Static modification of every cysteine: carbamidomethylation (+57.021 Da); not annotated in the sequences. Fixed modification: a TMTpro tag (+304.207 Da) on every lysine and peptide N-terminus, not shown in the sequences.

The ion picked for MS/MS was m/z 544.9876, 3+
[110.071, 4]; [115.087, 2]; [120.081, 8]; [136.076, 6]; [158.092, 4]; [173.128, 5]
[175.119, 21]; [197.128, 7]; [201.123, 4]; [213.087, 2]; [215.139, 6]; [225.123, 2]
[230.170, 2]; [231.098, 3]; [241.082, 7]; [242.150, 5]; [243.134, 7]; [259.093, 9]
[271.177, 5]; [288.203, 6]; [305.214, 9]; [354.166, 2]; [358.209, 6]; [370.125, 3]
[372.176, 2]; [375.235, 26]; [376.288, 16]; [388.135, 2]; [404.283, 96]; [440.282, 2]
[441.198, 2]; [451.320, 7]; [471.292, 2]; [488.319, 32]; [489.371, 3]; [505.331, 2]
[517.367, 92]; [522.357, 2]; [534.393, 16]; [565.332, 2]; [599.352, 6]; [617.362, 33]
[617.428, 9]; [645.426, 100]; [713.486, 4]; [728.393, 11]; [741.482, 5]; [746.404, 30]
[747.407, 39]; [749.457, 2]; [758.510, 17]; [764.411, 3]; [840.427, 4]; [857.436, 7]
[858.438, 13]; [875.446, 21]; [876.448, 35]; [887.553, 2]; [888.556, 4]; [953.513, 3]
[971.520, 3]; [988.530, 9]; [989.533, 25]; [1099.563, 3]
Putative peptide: VLQLEEELSLR
Certainty: very strong
Other possibilities: none
Modified residues: only the fixed ones | Elemental formula: C66[13C]7H126N16[15N]2O23 | Precursor mass error: -0.6 ppm | Bonds covered: 10 of 10 | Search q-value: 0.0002 | From protein: CAP-Gly domain-containing linker protein 2 (Clip2, O55156) | Organism: Rattus norvegicus | Precursor neutral mass: 1631.941 Da | Residues the ladder does not order: none
Fragment ions: 158.092 [y(1)-NH3], 173.128 [int. LS-CO], 175.119 [y(1)], 201.123 [int. LS], 215.139 [int. LE-CO], 225.123 [int. LE-H2O], 231.098 [int. EE-CO], 241.082 [int. EE-H2O], 242.150 [int. LQ], 243.134 [int. LE], 259.093 [int. EE], 271.177 [y(2)-NH3], 288.203 [y(2)], 305.214 [intact tag], 354.166 [int. LEE-H2O], 358.209 [y(3)-NH3], 370.125 [int. EEE-H2O], 372.176 [int. LEE], 375.235 [y(3)], 376.288 [a(1)], 388.135 [int. EEE], 404.283 [b(1)], 471.292 [y(4)-NH3], 488.319 [y(4)], 489.371 [a(2)], 517.367 [b(2)], 599.352 [y(5)-H2O], 617.362 [y(5)], 617.428 [a(3)], 645.426 [b(3)], 728.393 [y(6)-H2O], 741.482 [b(4)-NH3], 746.404 [y(6)], 758.510 [b(4)], 857.436 [y(7)-H2O], 875.446 [y(7)], 887.553 [b(5)], 988.530 [y(8)], 1099.563 [y(9)-NH3]

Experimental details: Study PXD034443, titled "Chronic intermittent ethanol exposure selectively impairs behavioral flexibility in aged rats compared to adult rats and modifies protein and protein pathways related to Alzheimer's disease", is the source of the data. Sample source (organism): Rattus norvegicus. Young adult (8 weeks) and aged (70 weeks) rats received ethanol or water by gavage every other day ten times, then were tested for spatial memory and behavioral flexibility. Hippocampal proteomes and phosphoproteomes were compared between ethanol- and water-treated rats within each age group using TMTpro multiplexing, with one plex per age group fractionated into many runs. Conditions of this sample: material: hippocampus; time: young adult (8 weeks old at start); tmt mix: ethanol gavage and water gavage rats; fraction: 22. Proteins were cut into peptides with trypsin. The mass spectrometer was Q Exactive HF.